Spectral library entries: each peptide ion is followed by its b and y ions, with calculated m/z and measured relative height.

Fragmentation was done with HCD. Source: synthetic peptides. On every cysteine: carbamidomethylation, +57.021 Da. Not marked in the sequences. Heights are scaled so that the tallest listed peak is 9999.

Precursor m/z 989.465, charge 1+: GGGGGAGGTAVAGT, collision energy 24
| 347.193 | 112 | [y4]
| 357.152 | 449 | [b6]
| 414.173 | 225 | [b7]
| 471.195 | 449 | [b8]
| 519.277 | 449 | [y6]
| 572.242 | 1236 | [b9]
| 576.299 | 562 | [y7]
| 633.320 | 1573 | [y8]
| 643.279 | 3259 | [b10]
| 704.357 | 449 | [y9]
| 742.348 | 9999 | [b11]
| 761.379 | 449 | [y10]
| 813.385 | 8202 | [b12]
| 818.400 | 337 | [y11]
| 870.406 | 2585 | [b13]
| 875.422 | 674 | [y12]

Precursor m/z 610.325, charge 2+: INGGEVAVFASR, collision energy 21
| 175.119 | 392 | [y1]
| 228.134 | 6664 | [b2]
| 262.151 | 1177 | [y2]
| 285.156 | 1372 | [b3]
| 333.188 | 1960 | [y3]
| 342.177 | 588 | [b4]
| 471.220 | 1960 | [b5]
| 480.257 | 6274 | [y4]
| 496.762 | 392 | [y10++]
| 553.783 | 3137 | [y11++]
| 570.288 | 2157 | [b6]
| 579.325 | 4509 | [y5]
| 641.325 | 1177 | [b7]
| 650.362 | 9999 | [y6]
| 740.394 | 1372 | [b8]
| 749.430 | 5292 | [y7]
| 878.473 | 1177 | [y8]
| 887.462 | 392 | [b9]
| 935.495 | 1177 | [y9]
| 958.499 | 196 | [b10]
| 992.516 | 7646 | [y10]
| 1106.559 | 1372 | [y11]

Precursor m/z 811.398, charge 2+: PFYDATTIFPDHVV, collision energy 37
| 245.128 | 9999 | [b2]
| 354.214 | 3000 | [y3]
| 408.192 | 1700 | [b3]
| 523.219 | 4099 | [b4]
| 566.293 | 5898 | [y5]
| 594.256 | 1400 | [b5]
| 703.325 | 200 | [b12++]
| 713.362 | 3701 | [y6]
| 796.351 | 400 | [b7]
| 826.446 | 400 | [y7]
| 909.435 | 200 | [b8]
| 927.493 | 500 | [y8]
| 1028.541 | 700 | [y9]
| 1099.578 | 300 | [y10]
| 1214.605 | 600 | [y11]
| 1377.668 | 500 | [y12]

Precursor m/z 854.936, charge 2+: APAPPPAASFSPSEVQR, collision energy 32
| 169.097 | 1500 | [b2]
| 175.119 | 300 | [y1]
| 240.134 | 700 | [b3]
| 337.187 | 900 | [b4]
| 402.246 | 200 | [y3]
| 434.240 | 500 | [b5]
| 602.330 | 100 | [b7]
| 638.320 | 1200 | [y12++]
| 686.846 | 8197 | [y13++]
| 715.373 | 700 | [y6]
| 735.373 | 9999 | [y14++]
| 770.891 | 300 | [y15++]
| 802.405 | 700 | [y7]
| 949.474 | 500 | [y8]
| 1036.506 | 900 | [y9]
| 1107.543 | 800 | [y10]
| 1178.580 | 400 | [y11]
| 1275.633 | 2600 | [y12]
| 1372.686 | 3000 | [y13]
| 1469.738 | 600 | [y14]
| 1540.775 | 500 | [y15]

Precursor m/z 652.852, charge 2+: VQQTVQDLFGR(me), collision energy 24
| 189.135 | 200 | [y1]
| 228.134 | 7299 | [b2]
| 246.156 | 1300 | [y2]
| 311.171 | 200 | [y5++]
| 356.193 | 2400 | [b3]
| 375.201 | 100 | [y6++]
| 393.224 | 1700 | [y3]
| 457.241 | 1400 | [b4]
| 506.309 | 1000 | [y4]
| 539.288 | 3798 | [y9++]
| 556.309 | 1200 | [b5]
| 603.317 | 1899 | [y10++]
| 621.336 | 2300 | [y5]
| 684.367 | 300 | [b6]
| 749.394 | 6699 | [y6]
| 799.394 | 200 | [b7]
| 848.462 | 3000 | [y7]
| 912.479 | 200 | [b8]
| 949.510 | 5600 | [y8]
| 1059.547 | 1100 | [b9]
| 1077.569 | 9999 | [y9]

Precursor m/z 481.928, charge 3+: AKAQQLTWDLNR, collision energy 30
| 175.119 | 1100 | [y1]
| 200.139 | 900 | [b2]
| 264.150 | 700 | [b5++]
| 271.176 | 100 | [b3]
| 289.162 | 1200 | [y2]
| 320.692 | 100 | [b6++]
| 352.180 | 400 | [y5++]
| 371.216 | 1200 | [b7++]
| 399.235 | 700 | [b4]
| 402.246 | 5400 | [y3]
| 402.704 | 200 | [y6++]
| 517.273 | 8998 | [y4]
| 527.294 | 2500 | [b5]
| 640.378 | 1500 | [b6]
| 703.352 | 9999 | [y5]
| 741.425 | 1200 | [b7]
| 804.400 | 5000 | [y6]
| 917.484 | 400 | [y7]

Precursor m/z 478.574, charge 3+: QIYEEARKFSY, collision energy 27
| 182.081 | 1000 | [y1]
| 242.150 | 200 | [b2]
| 269.113 | 700 | [y2]
| 386.211 | 1600 | [y6++]
| 450.732 | 1400 | [y7++]
| 515.254 | 4099 | [y8++]
| 596.785 | 9999 | [y9++]
| 626.820 | 900 | [b10++]
| 653.327 | 700 | [y10++]
| 700.378 | 100 | [y5]
| 771.415 | 300 | [y6]
| 900.457 | 700 | [y7]
| 1029.500 | 500 | [y8]